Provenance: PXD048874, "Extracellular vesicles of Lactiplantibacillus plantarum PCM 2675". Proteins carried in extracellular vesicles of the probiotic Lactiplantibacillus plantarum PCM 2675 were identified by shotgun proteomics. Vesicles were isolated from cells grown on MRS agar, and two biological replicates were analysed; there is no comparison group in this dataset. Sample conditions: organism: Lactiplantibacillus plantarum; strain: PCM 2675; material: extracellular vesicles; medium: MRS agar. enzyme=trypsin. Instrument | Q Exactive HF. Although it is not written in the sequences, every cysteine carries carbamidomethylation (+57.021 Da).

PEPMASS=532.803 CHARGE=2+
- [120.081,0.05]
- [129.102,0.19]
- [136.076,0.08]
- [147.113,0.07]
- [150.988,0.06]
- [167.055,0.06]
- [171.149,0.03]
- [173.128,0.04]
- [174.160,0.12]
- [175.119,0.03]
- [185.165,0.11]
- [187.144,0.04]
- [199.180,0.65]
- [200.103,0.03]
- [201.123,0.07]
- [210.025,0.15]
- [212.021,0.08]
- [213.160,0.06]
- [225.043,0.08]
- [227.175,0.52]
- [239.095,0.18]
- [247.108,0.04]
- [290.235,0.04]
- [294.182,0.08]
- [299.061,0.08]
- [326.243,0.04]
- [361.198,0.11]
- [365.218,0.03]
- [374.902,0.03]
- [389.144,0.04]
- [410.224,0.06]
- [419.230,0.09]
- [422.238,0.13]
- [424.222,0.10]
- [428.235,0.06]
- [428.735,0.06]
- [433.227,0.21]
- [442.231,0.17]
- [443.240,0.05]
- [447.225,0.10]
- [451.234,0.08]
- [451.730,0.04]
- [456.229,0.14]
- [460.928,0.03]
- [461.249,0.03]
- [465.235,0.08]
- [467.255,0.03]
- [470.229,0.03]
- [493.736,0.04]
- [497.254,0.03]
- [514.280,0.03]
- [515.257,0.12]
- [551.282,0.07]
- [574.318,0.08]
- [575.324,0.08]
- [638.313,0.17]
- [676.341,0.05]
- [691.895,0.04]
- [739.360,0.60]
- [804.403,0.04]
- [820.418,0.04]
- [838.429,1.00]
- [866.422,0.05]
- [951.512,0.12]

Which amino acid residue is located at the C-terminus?
Residue: lysine (K).

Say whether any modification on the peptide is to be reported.
No, none to report.

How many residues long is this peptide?
The peptide has 10 residues.

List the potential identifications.
LLVTSEGAFK (prob. 99%)

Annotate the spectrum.
y1 147.113; y2 294.182; y3 365.218; y4 422.238; y5 551.282; y6 638.313; y7 739.360; y8 838.429; y9 951.512; b2 227.175; b3 326.243; y1-H2O 129.102; y8-H2O 820.418; y9-H2O^2 467.255; a2 199.180; internal VT-CO 173.128; internal LV-CO 185.165; internal VT 201.123; internal LV 213.160; immonium F 120.081

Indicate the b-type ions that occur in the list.
b2 and b3.

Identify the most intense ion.
m/z 838.429 = y8; the last 8 residues (VTSEGAFK), charge 1+.

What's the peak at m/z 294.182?
Peak at m/z 294.182, assigned y2: the last 2 residues (FK), charge 1+.

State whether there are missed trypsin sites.
There are none.